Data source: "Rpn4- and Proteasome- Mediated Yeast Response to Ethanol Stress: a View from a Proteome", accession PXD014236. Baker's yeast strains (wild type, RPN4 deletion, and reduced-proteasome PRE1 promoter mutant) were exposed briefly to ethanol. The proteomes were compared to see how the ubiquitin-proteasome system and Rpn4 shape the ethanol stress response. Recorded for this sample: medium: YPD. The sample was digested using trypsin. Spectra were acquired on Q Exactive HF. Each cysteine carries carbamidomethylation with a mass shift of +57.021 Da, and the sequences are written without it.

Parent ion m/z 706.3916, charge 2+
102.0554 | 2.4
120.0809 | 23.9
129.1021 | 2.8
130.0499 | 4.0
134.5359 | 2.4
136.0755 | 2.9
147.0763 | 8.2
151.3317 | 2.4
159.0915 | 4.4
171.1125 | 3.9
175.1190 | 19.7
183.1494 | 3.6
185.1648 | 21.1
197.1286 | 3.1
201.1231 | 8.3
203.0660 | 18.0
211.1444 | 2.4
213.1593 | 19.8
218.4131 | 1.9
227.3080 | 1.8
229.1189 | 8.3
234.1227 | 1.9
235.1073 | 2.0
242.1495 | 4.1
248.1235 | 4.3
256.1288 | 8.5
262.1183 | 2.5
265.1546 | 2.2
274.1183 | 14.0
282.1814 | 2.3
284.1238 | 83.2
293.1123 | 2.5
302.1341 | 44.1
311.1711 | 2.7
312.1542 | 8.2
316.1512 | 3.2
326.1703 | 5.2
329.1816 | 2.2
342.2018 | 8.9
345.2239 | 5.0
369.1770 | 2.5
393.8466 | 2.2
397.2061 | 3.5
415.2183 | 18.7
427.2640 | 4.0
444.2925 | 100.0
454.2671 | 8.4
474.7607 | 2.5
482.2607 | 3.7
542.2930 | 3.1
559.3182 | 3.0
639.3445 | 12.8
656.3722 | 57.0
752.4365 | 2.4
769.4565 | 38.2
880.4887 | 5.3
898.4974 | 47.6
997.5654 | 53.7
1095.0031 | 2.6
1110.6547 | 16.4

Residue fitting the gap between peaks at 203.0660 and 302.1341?
Observed 99.0681, residue mass 99.0684, matched to valine (V).

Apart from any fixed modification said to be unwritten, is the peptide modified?
No.

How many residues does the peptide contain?
13 amino acid residues.

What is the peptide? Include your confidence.
DSVIVEIPDVGLR (very high)

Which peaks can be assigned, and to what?
y4 444.2925, b3-H2O 284.1238, y6 656.3722, y9 997.5654, y8 898.4974, b3 302.1341, y7 769.4565, internal VI-CO 185.1648, internal VI 213.1593, y1 175.1190, b4 415.2183, b2 203.0660, y10 1110.6547, y6-NH3 639.3445, internal IVE 342.2018, internal VE-CO 201.1231, internal VE 229.1189, internal PDV 312.1542, y8-H2O 880.4887, internal IPD 326.1703, y3 345.2239, y4-NH3 427.2640, internal GL 171.1125, internal PDVGL 482.2607, internal IP-CO 183.1494, b4-H2O 397.2061, y5-NH3 542.2930, y5 559.3182, internal PDVG 369.1770, internal IP 211.1444, immonium E 102.0554, y7-NH3 752.4365

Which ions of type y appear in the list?
y1, y3, y4, y5, y6, y7, y8, y9 and y10.

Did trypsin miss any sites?
None present.

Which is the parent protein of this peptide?
rRNA biogenesis protein RRP5 (RRP5, Q05022), residues 709 to 721.